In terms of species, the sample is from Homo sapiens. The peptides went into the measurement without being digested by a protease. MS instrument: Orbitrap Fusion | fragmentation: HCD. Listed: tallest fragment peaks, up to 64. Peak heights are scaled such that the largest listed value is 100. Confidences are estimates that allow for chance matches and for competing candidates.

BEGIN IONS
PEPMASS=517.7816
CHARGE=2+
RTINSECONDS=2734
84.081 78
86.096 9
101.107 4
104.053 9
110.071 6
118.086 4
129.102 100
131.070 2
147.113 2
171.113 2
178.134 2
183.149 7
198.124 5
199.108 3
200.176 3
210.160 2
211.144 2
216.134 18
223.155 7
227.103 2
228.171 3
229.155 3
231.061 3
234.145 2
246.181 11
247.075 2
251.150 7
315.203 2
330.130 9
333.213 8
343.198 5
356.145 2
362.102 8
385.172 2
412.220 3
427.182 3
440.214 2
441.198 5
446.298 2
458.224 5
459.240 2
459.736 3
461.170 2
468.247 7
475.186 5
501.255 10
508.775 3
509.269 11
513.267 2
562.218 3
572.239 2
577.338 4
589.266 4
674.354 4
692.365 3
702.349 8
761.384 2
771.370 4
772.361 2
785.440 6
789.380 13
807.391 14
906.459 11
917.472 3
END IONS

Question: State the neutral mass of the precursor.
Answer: A neutral mass of 1033.549 Da follows from (m/z − 1.00728) × 2.

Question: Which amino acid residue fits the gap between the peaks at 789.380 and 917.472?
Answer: Subtraction gives 128.092, which matches the residue mass of lysine (K) (128.095).

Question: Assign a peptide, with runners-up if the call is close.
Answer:
1. KVDDMLSKV, 0.99

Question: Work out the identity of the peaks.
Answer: 84.081: imm(K-NH3), 86.096: imm(L/I), 101.107: a1, 104.053: imm(M), 118.086: y1, 200.176: a2, 210.160: b2-H2O, 211.144: b2-NH3, 228.171: b2, 229.155: y2-NH3, 246.181: y2, 315.203: a3, 330.130: internal VDD, 333.213: y3, 343.198: b3, 362.102: internal DDM, 440.214: b4-H2O, 441.198: b4-NH3, 446.298: y4, 458.224: b4, 459.240: b8 2+, 461.170: internal VDDM, 475.186: internal DDML, 508.775: precursor-H2O 2+, 509.269: precursor-NH3 2+, 572.239: b5-NH3, 577.338: y5, 589.266: b5, 674.354: y6-H2O, 692.365: y6, 702.349: b6, 761.384: a7, 771.370: b7-H2O, 772.361: b7-NH3, 789.380: b7, 807.391: y7, 906.459: y8, 917.472: b8

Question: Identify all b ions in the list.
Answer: b2, b3, b4, b5, b6, b7 and b8.

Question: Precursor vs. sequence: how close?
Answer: By calculation the m/z is 517.7812, which means an error of +0.8 ppm.

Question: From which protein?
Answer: Polycomb protein SUZ12 (SUZ12, Q15022), residues 133 to 141.